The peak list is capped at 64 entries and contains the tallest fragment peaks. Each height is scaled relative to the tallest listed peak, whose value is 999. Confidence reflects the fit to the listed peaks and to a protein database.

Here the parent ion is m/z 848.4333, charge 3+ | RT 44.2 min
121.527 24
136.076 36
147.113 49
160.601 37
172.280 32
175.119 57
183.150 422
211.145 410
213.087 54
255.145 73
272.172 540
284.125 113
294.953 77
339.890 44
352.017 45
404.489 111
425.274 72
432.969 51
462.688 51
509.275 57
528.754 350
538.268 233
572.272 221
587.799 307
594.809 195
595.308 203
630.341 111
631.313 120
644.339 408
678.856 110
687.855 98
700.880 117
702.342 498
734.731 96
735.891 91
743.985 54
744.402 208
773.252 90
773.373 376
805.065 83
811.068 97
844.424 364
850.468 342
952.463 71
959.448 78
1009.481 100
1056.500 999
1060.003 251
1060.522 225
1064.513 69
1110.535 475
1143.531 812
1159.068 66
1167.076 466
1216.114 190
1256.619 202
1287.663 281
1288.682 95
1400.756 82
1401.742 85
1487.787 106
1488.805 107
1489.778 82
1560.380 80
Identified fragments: y10 at 1056.500 | y11 at 1143.531 | y2 at 272.172 | y6 at 702.342 | y20^2+ at 1110.535 | y21^2+ at 1167.076 | a2 at 183.150 | b2 at 211.145 | b11^2+ at 644.339 | y7 at 773.373 | y8 at 844.424 | y10^2+ at 528.754 | b11 at 1287.663 | y19^2+ at 1060.003 | y11^2+ at 572.272 | b13^2+ at 744.402 | b10^2+ isotope at 595.308 | y12 at 1256.619 | b10^2+ at 594.809 | y5 at 631.313 | b12^2+ at 700.880 | int(PDA) at 284.125 | b13 at 1487.787 | y18^2+ at 1009.481 | b13-NH3^2+ at 735.891 | b12 at 1400.756 | y9 at 959.448 | y2-NH3 at 255.145 | b4 at 425.274 | y17^2+ at 952.463 | y1 at 175.119 | int(PD) at 213.087 | immonium Y at 136.076
Best candidate: LPLTTNYRDNVISPDAAATEEPR
Estimated confidence: 99%
Lower-ranked matches: n/a
Calculated mass: 2542.2663 Da; Precursor error: +4.6 ppm; Protein match: Protocadherin-12 (PCDH12, Q9NPG4); Protein positions: 1063-1085; Neutral mass: 2542.278 Da; Residues whose order the peaks leave open: L1-P2, Y7-N10, T19-E21

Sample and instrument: Taxon: Homo sapiens. Tandem mass spectra were obtained by HCD.